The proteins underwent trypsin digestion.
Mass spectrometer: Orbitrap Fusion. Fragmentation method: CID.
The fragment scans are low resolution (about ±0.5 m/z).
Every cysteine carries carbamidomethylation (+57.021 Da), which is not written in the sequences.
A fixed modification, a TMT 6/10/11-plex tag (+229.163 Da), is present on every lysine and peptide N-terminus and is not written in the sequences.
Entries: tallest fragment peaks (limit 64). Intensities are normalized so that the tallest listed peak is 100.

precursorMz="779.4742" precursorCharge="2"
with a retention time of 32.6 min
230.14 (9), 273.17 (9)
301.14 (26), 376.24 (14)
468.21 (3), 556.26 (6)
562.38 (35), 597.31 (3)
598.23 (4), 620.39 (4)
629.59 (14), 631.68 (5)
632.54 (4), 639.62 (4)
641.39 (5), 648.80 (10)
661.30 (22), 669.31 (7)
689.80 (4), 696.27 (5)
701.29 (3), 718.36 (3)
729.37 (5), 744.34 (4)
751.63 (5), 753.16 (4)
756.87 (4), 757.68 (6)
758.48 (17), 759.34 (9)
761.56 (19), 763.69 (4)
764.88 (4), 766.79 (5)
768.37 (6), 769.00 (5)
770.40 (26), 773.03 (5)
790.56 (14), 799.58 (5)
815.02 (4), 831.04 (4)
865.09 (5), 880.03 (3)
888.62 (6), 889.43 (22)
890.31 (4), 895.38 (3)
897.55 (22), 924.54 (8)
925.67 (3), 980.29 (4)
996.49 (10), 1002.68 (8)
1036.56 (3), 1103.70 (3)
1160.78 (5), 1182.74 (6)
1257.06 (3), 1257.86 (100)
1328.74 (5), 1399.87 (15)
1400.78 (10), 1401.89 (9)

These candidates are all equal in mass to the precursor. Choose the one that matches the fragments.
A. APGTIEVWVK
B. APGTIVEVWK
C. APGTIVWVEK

B.

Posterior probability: 0.99
Ions assigned:
273.17,a1
301.14,b1
376.24,y1
556.26,b4
562.38,y2
629.59,y9++
641.39,a5
661.30,y3
669.31,b5
768.37,b6
770.40,p-H2O++
790.56,y4
889.43,y5
890.31,y5 isotope
897.55,b7
996.49,b8
1002.68,y6
1103.70,y7
1160.78,y8
1182.74,b9
1257.86,y9